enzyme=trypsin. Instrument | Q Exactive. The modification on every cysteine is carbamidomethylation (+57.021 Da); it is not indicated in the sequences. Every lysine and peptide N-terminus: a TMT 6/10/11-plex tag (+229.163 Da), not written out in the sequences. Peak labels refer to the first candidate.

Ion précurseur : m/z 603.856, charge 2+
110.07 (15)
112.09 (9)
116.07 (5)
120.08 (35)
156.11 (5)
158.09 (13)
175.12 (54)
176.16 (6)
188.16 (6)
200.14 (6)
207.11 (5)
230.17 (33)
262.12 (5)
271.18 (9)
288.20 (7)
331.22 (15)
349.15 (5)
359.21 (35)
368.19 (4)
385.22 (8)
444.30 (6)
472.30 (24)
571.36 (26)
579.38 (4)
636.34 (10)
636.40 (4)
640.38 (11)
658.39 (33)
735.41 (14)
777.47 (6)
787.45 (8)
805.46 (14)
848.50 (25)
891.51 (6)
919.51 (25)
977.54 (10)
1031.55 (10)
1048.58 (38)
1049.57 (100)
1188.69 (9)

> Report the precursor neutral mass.
Neutral mass = 2 × (m/z − 1.00728) = 1205.697 Da.

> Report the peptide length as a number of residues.
Its length is 8 residues.

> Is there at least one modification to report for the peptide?
None.

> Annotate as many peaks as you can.
* 175.12 = y1 +R
* 288.20 = y2 +L
* 636.34 = y5 +SFN
* 735.41 = y6 +V
* 848.50 = y7 +I
* 359.21 = b1 +E
* 472.30 = b2 +I
* 571.36 = b3 +V
* 658.39 = b4 +S
* 805.46 = b5 +F
* 919.51 = b6 +N
* 158.09 = y1-NH3
* 271.18 = y2-NH3
* 385.22 = y3-NH3
* 640.38 = b4-H2O
* 787.45 = b5-H2O
* 331.22 = a1
* 444.30 = a2
* 777.47 = a5
* 891.51 = a6
* 262.12 = internal-FN
* 349.15 = internal-SFN
* 112.09 = immonium R-NH3
* 120.08 = immonium F
* 230.17 = cleaved tag

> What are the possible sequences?
EIVSFNLR
Confidence in the match: 99%

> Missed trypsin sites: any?
Missed sites: 0.